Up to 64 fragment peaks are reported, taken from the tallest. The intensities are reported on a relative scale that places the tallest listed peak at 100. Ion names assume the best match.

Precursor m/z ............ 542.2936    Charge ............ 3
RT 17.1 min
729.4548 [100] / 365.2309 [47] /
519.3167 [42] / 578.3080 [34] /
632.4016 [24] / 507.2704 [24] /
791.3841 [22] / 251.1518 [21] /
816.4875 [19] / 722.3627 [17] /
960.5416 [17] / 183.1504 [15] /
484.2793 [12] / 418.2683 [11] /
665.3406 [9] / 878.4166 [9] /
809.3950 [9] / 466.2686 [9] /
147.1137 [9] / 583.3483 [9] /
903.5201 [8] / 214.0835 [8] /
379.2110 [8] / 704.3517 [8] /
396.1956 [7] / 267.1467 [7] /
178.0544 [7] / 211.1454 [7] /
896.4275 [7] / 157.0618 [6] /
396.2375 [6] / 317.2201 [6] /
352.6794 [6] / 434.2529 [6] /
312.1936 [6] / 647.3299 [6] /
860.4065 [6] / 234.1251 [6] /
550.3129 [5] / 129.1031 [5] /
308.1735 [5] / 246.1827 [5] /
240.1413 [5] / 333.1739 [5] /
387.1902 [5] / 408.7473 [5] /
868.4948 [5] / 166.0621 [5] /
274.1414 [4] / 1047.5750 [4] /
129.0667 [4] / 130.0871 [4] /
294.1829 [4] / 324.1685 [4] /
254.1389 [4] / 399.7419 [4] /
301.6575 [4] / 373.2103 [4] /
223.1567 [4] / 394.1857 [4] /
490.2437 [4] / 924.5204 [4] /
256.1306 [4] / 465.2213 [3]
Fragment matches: 147.1137 [y1 +K], 246.1827 [y2 +V], 317.2201 [y3 +A], 418.2683 [y4 +T], 519.3167 [y5 +T], 632.4016 [y6 +I], 729.4548 [y7 +P], 365.2309 [y7(2+)], 816.4875 [y8 +S], 408.7473 [y8(2+)], 903.5201 [y9 +S], 960.5416 [y10 +G], 1047.5750 [y11 +S], 251.1518 [b2 +LH], 308.1735 [b3 +G], 379.2110 [b4 +A], 507.2704 [b5 +Q], 254.1389 [b5(2+)], 578.3080 [b6 +A], 665.3406 [b7 +S], 333.1739 [b7(2+)], 722.3627 [b8 +G], 809.3950 [b9 +S], 896.4275 [b10 +S], 129.1031 [y1-H2O], 130.0871 [y1-NH3], 399.7419 [y8-H2O(2+)], 490.2437 [b5-NH3], 647.3299 [b7-H2O], 324.1685 [b7-H2O(2+)], 704.3517 [b8-H2O], 352.6794 [b8-H2O(2+)], 791.3841 [b9-H2O], 396.1956 [b9-H2O(2+)], 878.4166 [b10-H2O], 223.1567 [a2], 550.3129 [a6], 129.0667 [int GA], 183.1504 [int PI-CO], 211.1454 [int PI], 256.1306 [int TTA-H2O], 274.1414 [int TTA], 294.1829 [int PIT-H2O], 312.1936 [int PIT], 373.2103 [int TTAV], 394.1857 [int HGAQ], 484.2793 [int PITTA], 583.3483 [int PITTAV]
Sequences that fit:
* LHGAQASGSSPITTAVK (prob. 99%)
Mods: none; Mass error: +0.6 ppm; Intensity explained: 87%; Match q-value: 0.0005; Protein match: Threonine synthase (thrC, Q1PUL7); Residues: 273-289; Organism: Kuenenia stuttgartiensis; Precursor neutral mass: 1623.859 Da; Stretches of unproven order: L1-H2

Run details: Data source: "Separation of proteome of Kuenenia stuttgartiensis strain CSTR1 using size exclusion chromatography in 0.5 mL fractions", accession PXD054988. The sample was obtained from Candidatus Kuenenia stuttgartensis. Conditions of this sample: run type: fraction series; strain: CSTR1; material: cell extract; extract: size exclusion fraction F17 (0.5 mL); fraction: F17. Peptides were generated by digestion with trypsin. Instrument: Orbitrap Fusion (fragmentation by HCD).